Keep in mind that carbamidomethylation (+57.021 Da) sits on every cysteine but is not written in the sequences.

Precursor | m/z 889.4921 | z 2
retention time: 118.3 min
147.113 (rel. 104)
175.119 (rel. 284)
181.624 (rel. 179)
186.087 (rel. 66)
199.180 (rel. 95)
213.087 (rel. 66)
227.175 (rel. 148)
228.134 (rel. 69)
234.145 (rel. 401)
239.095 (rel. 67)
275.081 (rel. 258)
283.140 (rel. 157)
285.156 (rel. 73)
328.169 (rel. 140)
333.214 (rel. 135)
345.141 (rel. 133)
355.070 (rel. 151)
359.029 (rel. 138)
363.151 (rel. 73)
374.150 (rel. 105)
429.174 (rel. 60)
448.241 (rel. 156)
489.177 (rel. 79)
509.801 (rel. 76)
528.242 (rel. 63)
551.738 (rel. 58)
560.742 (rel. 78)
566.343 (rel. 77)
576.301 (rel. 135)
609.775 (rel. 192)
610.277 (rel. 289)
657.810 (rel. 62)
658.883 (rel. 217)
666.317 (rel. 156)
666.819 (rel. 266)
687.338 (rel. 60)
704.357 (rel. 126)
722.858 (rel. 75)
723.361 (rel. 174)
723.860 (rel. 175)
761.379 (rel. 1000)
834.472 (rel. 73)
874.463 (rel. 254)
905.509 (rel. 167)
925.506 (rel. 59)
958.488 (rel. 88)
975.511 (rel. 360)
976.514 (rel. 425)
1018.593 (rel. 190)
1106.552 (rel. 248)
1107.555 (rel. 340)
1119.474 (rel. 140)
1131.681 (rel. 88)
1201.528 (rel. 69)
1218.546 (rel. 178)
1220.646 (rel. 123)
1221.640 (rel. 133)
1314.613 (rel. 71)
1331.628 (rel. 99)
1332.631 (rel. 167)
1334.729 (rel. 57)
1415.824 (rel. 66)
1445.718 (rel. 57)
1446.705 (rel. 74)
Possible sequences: {"LPQPEAVVALLQGVQTD": "strong"}
Mass error: +4.2 ppm; Explained intensity: 8%; Backbone bonds with an ion: 5 of 16; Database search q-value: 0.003; Cleavage: one end was not made by the enzyme
What each peak is:
ion	m/z
y3	363.151
b8	834.472
b9	905.509
b10	1018.593
b11	1131.681
b14	1415.824
y3-H2O	345.141

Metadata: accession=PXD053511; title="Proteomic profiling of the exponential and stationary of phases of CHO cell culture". Source species: Cricetulus griseus. Digestion: trypsin. Measured on Orbitrap Eclipse (HCD).